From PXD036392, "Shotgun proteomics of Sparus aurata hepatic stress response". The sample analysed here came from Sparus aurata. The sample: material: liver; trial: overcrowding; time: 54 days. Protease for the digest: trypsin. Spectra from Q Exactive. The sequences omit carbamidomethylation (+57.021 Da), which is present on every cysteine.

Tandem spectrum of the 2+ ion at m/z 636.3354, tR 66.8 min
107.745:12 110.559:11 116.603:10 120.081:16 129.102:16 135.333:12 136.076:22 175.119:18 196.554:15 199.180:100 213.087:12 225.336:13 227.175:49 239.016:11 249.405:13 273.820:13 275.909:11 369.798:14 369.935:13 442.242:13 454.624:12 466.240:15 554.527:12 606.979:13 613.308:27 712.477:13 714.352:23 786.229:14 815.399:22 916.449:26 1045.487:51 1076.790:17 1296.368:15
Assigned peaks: 175.119 (y1 +R), 466.240 (y3 +YQ), 613.308 (y4 +F), 714.352 (y5 +T), 815.399 (y6 +T), 916.449 (y7 +T), 1045.487 (y8 +E), 227.175 (b2 +IL), 199.180 (a2), 120.081 (imm. F), 136.076 (imm. Y)
Putative peptide: ILETTTFYQR, 0.99
Modifications: none | Theoretical neutral mass: 1270.6558 Da | Precursor error: +0.4 ppm | Bonds covered: 7 of 9 | Protein: UDP-glucose ceramide glucosyltransferase-like 1 (UGGT1, A0A671YMB6) | Location: 650-659 | Measured neutral mass: 1270.656 Da